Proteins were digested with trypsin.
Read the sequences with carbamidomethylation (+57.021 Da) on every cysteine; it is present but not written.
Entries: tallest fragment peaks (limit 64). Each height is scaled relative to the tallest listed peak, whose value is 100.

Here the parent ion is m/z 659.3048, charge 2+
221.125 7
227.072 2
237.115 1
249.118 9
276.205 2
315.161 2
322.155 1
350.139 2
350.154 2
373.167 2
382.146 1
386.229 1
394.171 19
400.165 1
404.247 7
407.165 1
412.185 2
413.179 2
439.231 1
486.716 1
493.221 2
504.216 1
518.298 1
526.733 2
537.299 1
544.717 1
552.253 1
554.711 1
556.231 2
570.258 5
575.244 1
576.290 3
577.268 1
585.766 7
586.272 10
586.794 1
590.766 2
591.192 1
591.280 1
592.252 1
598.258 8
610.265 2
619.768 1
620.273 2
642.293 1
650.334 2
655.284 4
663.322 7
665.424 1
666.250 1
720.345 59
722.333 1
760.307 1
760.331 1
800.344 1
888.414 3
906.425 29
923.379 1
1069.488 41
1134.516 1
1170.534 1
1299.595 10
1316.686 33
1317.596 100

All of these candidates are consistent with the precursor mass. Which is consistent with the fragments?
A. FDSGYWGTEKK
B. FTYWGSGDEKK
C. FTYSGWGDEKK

Option: B; peptide: FTYWGSGDEKK.

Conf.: firm
What each peak is: 221.125 = a2, 249.118 = b2, 373.167 = int. DEK, 394.171 = b3-H2O, 404.247 = y3, 407.165 = int. YWG, 412.185 = b3, 526.733 = y9-NH3²⁺, 576.290 = y5, 585.766 = y10²⁺, 598.258 = b4, 655.284 = b5, 663.322 = y6, 720.345 = y7, 888.414 = y8-H2O, 906.425 = y8, 1069.488 = y9, 1170.534 = y10, 1317.596 = prec